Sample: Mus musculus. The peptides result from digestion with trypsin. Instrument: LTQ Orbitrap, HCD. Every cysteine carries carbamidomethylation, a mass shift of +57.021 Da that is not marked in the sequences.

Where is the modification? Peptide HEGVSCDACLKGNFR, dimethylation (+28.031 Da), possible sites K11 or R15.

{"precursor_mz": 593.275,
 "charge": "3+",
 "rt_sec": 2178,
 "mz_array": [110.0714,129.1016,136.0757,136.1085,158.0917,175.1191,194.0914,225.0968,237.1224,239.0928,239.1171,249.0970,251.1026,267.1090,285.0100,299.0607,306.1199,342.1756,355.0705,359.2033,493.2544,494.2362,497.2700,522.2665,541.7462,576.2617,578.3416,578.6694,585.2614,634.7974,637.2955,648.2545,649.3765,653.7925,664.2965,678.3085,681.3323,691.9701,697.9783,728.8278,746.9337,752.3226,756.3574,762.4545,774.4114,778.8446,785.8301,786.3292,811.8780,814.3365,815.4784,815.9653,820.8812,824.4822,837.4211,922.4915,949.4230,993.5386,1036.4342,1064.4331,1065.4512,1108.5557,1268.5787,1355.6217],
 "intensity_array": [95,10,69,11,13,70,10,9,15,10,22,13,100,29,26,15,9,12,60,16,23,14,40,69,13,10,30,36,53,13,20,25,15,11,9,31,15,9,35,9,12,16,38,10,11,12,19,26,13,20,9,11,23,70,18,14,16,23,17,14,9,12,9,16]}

Evidence: y1 at 175.1191, y4 at 493.2544 and b13^2 at 728.8278. Fits K11. Does not fit R15. The modification resides on K11; written in full, HEGVSCDACLK(+28.03)GNFR.

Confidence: 90%
Fragment matches:
110.0714 → imm H
158.0917 → y1-NH3
175.1191 → y1
239.1171 → a2
249.0970 → b2-H2O
267.1090 → b2
306.1199 → b3-H2O
493.2544 → y4
497.2700 → y8^2
634.7974 → y10^2
649.3765 → y5
678.3085 → y11^2
728.8278 → b13^2
756.3574 → y13^2
762.4545 → y6
811.8780 → y14-H2O^2
820.8812 → y14^2
922.4915 → y7
993.5386 → y8
1108.5557 → y9
1268.5787 → y10
1355.6217 → y11